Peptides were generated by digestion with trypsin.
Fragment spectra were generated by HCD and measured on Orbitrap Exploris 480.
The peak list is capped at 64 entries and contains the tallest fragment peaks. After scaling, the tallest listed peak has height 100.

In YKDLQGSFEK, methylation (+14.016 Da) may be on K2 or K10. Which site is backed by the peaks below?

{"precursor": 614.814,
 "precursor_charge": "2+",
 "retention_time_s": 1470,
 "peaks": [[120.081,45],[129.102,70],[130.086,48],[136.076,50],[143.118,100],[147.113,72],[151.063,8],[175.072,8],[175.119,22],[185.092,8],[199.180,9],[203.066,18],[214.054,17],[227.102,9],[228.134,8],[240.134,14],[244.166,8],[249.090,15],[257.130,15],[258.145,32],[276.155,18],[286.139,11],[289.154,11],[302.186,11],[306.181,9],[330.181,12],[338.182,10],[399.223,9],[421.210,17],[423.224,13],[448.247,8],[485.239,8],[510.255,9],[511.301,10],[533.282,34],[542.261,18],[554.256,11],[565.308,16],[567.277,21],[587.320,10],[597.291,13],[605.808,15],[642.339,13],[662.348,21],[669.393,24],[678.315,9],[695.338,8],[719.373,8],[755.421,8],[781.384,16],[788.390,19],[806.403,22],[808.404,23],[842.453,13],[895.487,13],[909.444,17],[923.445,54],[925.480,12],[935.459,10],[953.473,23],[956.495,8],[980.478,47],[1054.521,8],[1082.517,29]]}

The ion evidence from y1 at 147.113, y8 at 923.445 and b9 at 1082.517 matches a modified K2 and not a modification on K10. The site is K2, that is, YK[Methyl]DLQGSFEK.

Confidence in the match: high
Peak labels:
y1	147.11
y2	276.16
y3	423.22
y4	510.26
y5	567.28
y6	695.34
y8	923.45
y9^2	533.28
b2	306.18
b3	421.21
b5	662.35
b6	719.37
b7	806.40
b8	953.47
b9	1082.52
y1-H2O	129.10
y1-NH3	130.09
y2-H2O	258.15
y6-NH3	678.32
b2-NH3	289.15
b7-H2O	788.39
b8-H2O	935.46
a8	925.48
a9	1054.52
precursor-H2O^2	605.81
Imm-F	120.08
Imm-Y	136.08